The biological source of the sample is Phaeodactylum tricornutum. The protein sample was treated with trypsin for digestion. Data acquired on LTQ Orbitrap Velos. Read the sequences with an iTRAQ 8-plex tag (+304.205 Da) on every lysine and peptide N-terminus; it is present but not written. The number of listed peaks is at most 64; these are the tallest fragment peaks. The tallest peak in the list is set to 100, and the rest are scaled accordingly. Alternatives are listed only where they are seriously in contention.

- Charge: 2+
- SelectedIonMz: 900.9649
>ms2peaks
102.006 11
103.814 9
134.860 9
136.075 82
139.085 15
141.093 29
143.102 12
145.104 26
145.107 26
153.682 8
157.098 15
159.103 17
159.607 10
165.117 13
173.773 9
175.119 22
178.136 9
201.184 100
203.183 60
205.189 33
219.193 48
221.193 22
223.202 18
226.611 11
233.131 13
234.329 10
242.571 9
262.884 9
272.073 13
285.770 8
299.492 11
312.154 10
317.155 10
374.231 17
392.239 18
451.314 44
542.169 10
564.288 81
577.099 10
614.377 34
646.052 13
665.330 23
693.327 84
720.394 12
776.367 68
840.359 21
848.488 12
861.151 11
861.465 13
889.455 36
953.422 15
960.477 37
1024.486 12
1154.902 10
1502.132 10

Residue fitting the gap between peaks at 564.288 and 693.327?
With a residue mass of 129.043, glutamate (E) matches the gap of 129.039.

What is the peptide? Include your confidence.
1. SGDEM[+15.9949]IAYYK - firm

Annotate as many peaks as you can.
y1 = 451.314; y2 = 614.377; y4 = 848.488; b1 = 392.239; b3 = 564.288; b4 = 693.327; b5 = 840.359; b7 = 1024.486; b5-CH4SO = 776.367; b6-CH4SO = 889.455; a4 = 665.330; immonium Y = 136.075

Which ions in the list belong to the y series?
y1, y2 and y4.

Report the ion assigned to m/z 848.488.
m/z 848.488 represents y4, namely the last 4 residues (AYYK), charge 1+.